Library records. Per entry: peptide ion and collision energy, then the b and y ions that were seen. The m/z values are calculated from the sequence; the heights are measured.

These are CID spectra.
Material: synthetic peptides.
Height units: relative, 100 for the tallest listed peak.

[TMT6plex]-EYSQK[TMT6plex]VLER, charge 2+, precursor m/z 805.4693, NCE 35
-----
304.162: 3 y2
359.213: 24 b1
417.246: 5 y3
437.290: 7 y5++
501.319: 2 y6++
516.314: 7 y4
522.276: 32 b2
544.835: 10 y7++
547.816: 47 b5++
597.350: 37 b6++
609.308: 7 b3
626.367: 100 y8++
653.892: 46 b7++
718.414: 53 b8++
737.367: 12 b4
873.572: 17 y5
1001.630: 8 y6
1088.662: 19 y7
1094.625: 15 b5
1193.693: 10 b6
1251.726: 24 y8
1306.777: 10 b7
1435.820: 54 b8
-----

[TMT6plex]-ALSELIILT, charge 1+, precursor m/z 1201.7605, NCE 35
-----
414.291: 2 b2
501.323: 3 b3
630.366: 20 b4
743.450: 40 b5
856.534: 78 b6
901.560: 1 y8
969.618: 100 b7
1082.702: 98 b8
-----

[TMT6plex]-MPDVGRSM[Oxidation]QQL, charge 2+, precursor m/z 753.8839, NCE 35
-----
361.211: 45 b1
573.290: 100 b3
688.337: 27 b10++
934.477: 64 y8
1146.557: 45 y10
-----